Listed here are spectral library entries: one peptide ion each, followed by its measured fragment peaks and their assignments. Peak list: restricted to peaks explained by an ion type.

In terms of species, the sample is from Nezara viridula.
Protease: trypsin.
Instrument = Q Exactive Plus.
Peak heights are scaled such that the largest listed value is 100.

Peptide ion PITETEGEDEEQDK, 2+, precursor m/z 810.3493
1409.554 / 84 y12
1392.536 / 5 y12-NH3
1391.558 / 5 y12-H2O
1308.511 / 21 y11
1290.501 / 6 y11-H2O
1179.462 / 33 y10
1078.417 / 23 y9
1060.402 / 6 y9-H2O
972.406 / 1 b9
949.374 / 37 y8
892.353 / 6 y7
801.347 / 13 p-H2O²⁺
763.308 / 13 y6
696.281 / 4 y12-H2O²⁺
671.323 / 7 b6
653.318 / 2 b6-H2O
648.280 / 15 y5
542.280 / 7 b5
524.271 / 5 b5-H2O
519.243 / 8 y4
501.230 / 2 y4-H2O
441.235 / 14 b4
423.226 / 8 b4-H2O
413.238 / 3 a4
390.198 / 7 y3
373.172 / 4 y3-NH3
372.189 / 2 y3-H2O
332.143 / 2 int. TET
314.134 / 2 int. TET-H2O
312.192 / 23 b3
294.182 / 6 b3-H2O
262.138 / 8 y2
231.098 / 8 int. TE
215.139 / 4 int. IT
211.144 / 44 b2
203.103 / 2 int. TE-CO
183.149 / 100 a2
147.112 / 6 y1
130.086 / 3 y1-NH3
129.102 / 2 y1-H2O
Estimated confidence: 99%